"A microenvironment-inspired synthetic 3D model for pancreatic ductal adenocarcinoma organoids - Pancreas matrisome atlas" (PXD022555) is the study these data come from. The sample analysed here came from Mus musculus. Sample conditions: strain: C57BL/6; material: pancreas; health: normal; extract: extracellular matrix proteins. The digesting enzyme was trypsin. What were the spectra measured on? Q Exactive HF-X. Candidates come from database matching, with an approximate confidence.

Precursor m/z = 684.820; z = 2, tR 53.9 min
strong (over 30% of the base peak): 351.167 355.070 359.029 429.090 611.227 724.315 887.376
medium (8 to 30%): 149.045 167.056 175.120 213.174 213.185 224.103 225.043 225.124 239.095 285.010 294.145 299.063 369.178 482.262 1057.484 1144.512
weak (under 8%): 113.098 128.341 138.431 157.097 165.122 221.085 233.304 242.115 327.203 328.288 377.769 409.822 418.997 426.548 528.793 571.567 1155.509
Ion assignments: 887.376 [y7]; 351.167 [b4-H2O]; 724.315 [y6]; 611.227 [y5]; 369.178 [b4]; 224.103 [PSG-H2O internal]; 225.124 [b2]; 1057.484 [y9]; 1144.512 [y10]; 482.262 [b5]; 294.145 [b3-H2O]; 175.120 [y1]; 242.115 [PSG internal]
Possible sequences:
  (fo)-VPSGLYLGTC(mmts)ER: probable
PTMs: formylation on the N-terminus and methylthio (MMTS) blocking on C10 | Molecular formula: C58H93N15O19S2 | Calculated monoisotopic mass: 1367.6214 Da | Bonds covered: 7 of 11 | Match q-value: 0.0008 | Measured neutral mass: 1367.625 Da | Residues whose order the peaks leave open: V1-P2, G8-E11